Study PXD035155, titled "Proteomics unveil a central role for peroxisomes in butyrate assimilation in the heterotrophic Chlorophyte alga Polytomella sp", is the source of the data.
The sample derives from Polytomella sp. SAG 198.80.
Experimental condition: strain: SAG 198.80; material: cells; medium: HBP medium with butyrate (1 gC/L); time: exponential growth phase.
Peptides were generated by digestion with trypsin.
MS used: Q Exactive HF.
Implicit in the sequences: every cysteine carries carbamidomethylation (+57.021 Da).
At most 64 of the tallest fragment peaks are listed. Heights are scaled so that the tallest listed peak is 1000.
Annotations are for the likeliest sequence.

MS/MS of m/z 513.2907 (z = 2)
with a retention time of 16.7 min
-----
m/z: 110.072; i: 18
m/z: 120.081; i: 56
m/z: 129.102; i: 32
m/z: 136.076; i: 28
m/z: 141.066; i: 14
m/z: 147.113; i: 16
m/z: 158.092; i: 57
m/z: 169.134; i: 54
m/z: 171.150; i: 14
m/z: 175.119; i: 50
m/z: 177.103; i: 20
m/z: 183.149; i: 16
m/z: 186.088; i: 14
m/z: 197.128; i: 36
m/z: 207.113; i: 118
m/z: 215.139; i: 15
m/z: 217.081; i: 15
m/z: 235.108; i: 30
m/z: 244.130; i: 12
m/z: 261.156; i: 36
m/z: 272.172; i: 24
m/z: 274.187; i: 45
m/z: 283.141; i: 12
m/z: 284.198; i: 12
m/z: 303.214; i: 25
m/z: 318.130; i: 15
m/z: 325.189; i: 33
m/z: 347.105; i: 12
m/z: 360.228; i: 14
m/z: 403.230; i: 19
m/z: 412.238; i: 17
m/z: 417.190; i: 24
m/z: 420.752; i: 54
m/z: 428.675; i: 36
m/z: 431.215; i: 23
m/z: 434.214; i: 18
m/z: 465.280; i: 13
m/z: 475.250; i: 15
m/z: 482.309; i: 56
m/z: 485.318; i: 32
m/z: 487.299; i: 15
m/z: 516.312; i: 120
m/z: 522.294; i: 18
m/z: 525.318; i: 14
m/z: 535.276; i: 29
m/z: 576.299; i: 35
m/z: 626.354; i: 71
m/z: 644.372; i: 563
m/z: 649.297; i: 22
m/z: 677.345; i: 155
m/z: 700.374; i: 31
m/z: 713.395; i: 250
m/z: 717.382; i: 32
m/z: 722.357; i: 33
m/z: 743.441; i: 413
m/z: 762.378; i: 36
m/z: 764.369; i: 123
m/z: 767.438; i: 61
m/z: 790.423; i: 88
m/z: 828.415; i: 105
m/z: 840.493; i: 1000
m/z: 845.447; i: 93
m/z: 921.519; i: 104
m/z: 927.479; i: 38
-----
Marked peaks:
175.12: y_1 +R
274.19: y_2 +V
403.23: y_3 +E
516.31: y_4 +L
644.37: y_5 +Q
743.44: y_6 +V
840.49: y_7 +P
420.75: y_7^2+
186.09: b_2 +NA
283.14: b_3 +P
412.24: y_7-17^2+
158.09: a_2
169.13: internal PV-28
197.13: internal PV
325.19: internal PVQ
Top hit: NAPVQLEVR
Reliability: 0.99
Mods: none; Elemental formula: C44H76N14O14; Backbone bonds with an ion: 7 of 8; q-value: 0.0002; Protein: Uncharacterized protein (PPAR00522_LOCUS12804, A0A7S0YHY0); Position in protein: 413-421; Observed mass: 1024.567 Da